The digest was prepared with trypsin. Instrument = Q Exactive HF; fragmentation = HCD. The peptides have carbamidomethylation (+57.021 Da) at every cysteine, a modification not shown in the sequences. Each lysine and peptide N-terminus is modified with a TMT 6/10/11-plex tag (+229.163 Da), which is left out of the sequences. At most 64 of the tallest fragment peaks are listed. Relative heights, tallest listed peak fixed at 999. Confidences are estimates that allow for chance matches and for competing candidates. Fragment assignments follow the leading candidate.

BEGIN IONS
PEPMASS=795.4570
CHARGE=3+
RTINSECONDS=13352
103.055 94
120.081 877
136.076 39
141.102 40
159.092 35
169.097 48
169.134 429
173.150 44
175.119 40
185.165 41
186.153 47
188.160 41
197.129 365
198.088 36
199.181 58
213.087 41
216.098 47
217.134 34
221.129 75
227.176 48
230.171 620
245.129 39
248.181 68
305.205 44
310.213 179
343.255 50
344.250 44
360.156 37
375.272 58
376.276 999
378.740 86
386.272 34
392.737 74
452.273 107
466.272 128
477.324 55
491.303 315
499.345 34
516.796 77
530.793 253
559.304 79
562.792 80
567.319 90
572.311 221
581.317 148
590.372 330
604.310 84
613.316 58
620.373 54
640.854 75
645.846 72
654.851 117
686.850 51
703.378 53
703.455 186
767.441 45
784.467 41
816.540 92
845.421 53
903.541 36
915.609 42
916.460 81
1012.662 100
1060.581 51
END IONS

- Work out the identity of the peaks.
  376.28 -> y1+ | 491.30 -> y2+ | 590.37 -> y3+ | 703.46 -> y4+ | 816.54 -> y5+ | 915.61 -> y6+ | 1012.66 -> y7+ | 386.27 -> b1+ | 562.79 -> b7++ | 613.32 -> b8++ | 686.85 -> b9++ | 784.47 -> b5-CH4SO+ | 1060.58 -> b7-CH4SO+ | 604.31 -> b8-H2O++ | 141.10 -> internal-PA-CO | 169.10 -> internal-PA | 169.13 -> internal-PV-CO | 197.13 -> internal-PV | 199.18 -> internal-IL-CO | 217.13 -> internal-FP-CO | 227.18 -> internal-IL | 245.13 -> internal-FP | 310.21 -> internal-PVI | 120.08 -> immonium F | 230.17 -> tag ion

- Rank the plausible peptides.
  - RM(ox)PAFFETFPVILVDK (confident, 99%)

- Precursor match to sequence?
  By calculation the m/z is 795.4533, which means an error of +4.7 ppm.

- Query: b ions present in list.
  b1, b7, b8 and b9.